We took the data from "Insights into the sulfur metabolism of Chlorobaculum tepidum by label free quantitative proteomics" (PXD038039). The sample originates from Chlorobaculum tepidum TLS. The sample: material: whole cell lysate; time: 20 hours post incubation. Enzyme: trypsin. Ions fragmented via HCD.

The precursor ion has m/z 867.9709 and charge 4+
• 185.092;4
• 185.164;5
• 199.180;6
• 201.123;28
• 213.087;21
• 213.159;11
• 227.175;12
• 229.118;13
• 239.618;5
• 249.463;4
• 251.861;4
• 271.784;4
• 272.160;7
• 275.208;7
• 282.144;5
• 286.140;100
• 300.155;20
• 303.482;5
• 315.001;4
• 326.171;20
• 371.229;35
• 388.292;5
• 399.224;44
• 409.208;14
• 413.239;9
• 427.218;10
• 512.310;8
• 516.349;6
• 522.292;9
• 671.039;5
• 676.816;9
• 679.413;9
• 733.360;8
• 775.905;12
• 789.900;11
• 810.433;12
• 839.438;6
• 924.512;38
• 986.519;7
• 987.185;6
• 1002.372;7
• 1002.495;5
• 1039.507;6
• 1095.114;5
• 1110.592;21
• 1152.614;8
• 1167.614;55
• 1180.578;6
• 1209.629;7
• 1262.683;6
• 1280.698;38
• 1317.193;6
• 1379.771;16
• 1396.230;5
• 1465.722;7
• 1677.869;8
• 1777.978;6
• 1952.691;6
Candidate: VADIIPDLTIDNGPEKGDLLVLGWGSTYGAIKK
Confidence: 90%
Modified residues: none | Precursor mass error: -0.2 ppm | Share of listed intensity explained: 69% | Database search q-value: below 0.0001 | Protein match: Alpha oxoglutarate ferredoxin oxidoreductase, alpha subunit (CT0163, Q8KG07) | Protein positions: 509-541
Peak labels:
286.140 b3
1167.614 y11
399.224 b4
924.512 y9
371.229 a4
201.123 int(DI-CO)
1110.592 y10
213.087 int(PD)
300.155 int(ADI)
326.171 int(IPD)
1379.771 y13
229.118 int(DI)
227.175 int(II)
213.159 int(LV)
427.218 int(PDLT)
679.413 y6
413.239 int(ADII)
512.310 b5
275.208 y2
1209.629 y23++
986.519 y28+++
516.349 y5
199.180 int(II-CO)
1777.978 y17
1095.114 y21++
185.164 int(LV-CO)
388.292 y3
185.092 int(PD-CO)